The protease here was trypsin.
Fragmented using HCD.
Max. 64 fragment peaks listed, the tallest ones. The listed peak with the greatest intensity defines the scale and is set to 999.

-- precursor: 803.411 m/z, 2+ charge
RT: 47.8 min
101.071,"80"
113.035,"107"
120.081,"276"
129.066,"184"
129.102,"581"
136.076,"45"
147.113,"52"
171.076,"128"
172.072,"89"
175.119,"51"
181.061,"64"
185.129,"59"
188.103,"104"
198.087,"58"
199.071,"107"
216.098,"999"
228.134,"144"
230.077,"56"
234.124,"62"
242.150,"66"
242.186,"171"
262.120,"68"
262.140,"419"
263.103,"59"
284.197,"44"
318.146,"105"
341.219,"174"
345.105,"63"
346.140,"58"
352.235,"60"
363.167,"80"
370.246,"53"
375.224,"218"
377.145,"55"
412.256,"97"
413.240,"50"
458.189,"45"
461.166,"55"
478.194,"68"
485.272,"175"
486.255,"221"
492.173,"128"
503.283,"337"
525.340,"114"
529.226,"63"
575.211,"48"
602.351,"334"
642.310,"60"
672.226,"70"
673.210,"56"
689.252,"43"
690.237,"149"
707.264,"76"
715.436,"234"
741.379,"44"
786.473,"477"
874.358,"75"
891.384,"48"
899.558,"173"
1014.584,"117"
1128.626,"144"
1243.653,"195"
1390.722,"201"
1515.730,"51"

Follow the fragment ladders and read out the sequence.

A precursor at m/z 803.411 with charge 2+ means a neutral mass of 1604.807 Da.

In the y series, reading runs from the C-terminus and begins at water plus a proton (19.018):
y2 262.140: +243.122 = maybe D + K, or R + S; order not shown
y3 375.224: +113.084 = L/I
y4 503.283: +128.059 = Q
y5 602.351: +99.068 = V
y6 715.436: +113.085 = L/I
y7 786.473: +71.037 = A
y8 899.558: +113.085 = L/I
y9 1014.584: +115.026 = D
y10 1128.626: +114.042 = N
y11 1243.653: +115.027 = D
y12 1390.722: +147.069 = F
Interval from the last y ion to the full peptide (MH+): 215.09 = maybe N + T, or Q + S; order not shown

b ions in order from the N-terminus, measured from a proton (1.007):
b2 216.098: +215.091 = maybe N + T, or Q + S; order not shown
b3 363.167: +147.069 = F
b4 478.194: +115.027 = D
b6 707.264: +229.070 = maybe D + N; order not shown
b8 891.384: +184.120 = maybe A + L/I; order not shown

From these steps alone: (215.091 Da)FDNDLALVQL(243.122 Da). L = Leu or Ile.

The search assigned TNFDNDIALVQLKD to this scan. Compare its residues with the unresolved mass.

215.091 = TN (calculated 215.091)
243.122 = KD (calculated 243.122)
The whole peptide comes to 1604.805 Da, against 1604.807 measured.

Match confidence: very strong, 99%
Fragment matches: 101.07 [imm Q]; 120.08 [imm F]; 185.13 [int. IA]; 188.10 [a2]; 198.09 [b2-H2O]; 199.07 [b2-NH3]; 216.10 [b2]; 228.13 [int. VQ]; 230.08 [int. DN]; 234.12 [int. NF-CO]; 242.15 [int. QL]; 242.19 [int. LK]; 262.12 [int. NF]; 262.14 [y2]; 263.10 [int. FD]; 284.20 [int. ALV]; 341.22 [int. LVQ]; 345.11 [int. DND]; 346.14 [b3-NH3]; 363.17 [b3]; 370.25 [int. QLK]; 375.22 [y3]; 377.15 [int. NFD]; 412.26 [int. ALVQ]; 413.24 [int. DIAL]; 458.19 [int. DNDI]; 461.17 [b4-NH3]; 478.19 [b4]; 485.27 [y4-H2O]; 486.26 [y4-NH3]; 492.17 [int. FDND]; 503.28 [y4]; 575.21 [b5-NH3]; 602.35 [y5]; 689.25 [b6-H2O]; 690.24 [b6-NH3]; 707.26 [b6]; 715.44 [y6]; 786.47 [y7]; 874.36 [b8-NH3]; 891.38 [b8]; 899.56 [y8]; 1014.58 [y9]; 1128.63 [y10]; 1243.65 [y11]; 1390.72 [y12]